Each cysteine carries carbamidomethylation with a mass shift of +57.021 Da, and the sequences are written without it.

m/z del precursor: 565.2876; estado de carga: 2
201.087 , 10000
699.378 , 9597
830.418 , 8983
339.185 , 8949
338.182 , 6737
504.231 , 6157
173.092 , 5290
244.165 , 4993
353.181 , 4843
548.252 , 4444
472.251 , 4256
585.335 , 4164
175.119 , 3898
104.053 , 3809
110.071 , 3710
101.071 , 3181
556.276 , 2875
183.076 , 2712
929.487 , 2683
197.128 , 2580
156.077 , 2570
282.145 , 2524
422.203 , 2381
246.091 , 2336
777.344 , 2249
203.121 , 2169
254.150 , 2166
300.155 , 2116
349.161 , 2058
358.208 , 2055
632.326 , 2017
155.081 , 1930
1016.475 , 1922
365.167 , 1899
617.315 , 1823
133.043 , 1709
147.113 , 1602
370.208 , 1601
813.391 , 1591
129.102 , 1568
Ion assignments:
m/z 201.087: b2
m/z 699.378: y6
m/z 830.418: y7
m/z 173.092: a2
m/z 244.165: y2
m/z 472.251: y4
m/z 585.335: y5
m/z 104.053: immonium M
m/z 556.276: parent-H2O++
m/z 183.076: b2-H2O
m/z 929.487: y8
m/z 282.145: b3-H2O
m/z 246.091: int(MN)
m/z 300.155: b3
m/z 358.208: y3
m/z 147.113: y1
m/z 813.391: y7-NH3
m/z 129.102: y1-H2O
Proposed sequence: EAVMNINNPK (confidence 99%)
Modifications: none
Elemental formula: C47H80N14O16S
Calculated monoisotopic mass: 1128.5597 Da
Precursor mass error: +0.8 ppm
Bond coverage: 8 of 9
Protein's organism: Xenopus laevis
Observed mass: 1128.561 Da
Residues the ladder does not order: E1-A2

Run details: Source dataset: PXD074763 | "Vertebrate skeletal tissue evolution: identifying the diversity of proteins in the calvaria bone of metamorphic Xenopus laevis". Sample: Xenopus laevis. Recorded for this sample: material: calvaria bone (frontoparietal); time: stage NF60 (metamorphic tadpole). Digestion protease: trypsin. Instrument: Q Exactive HF-X, HCD.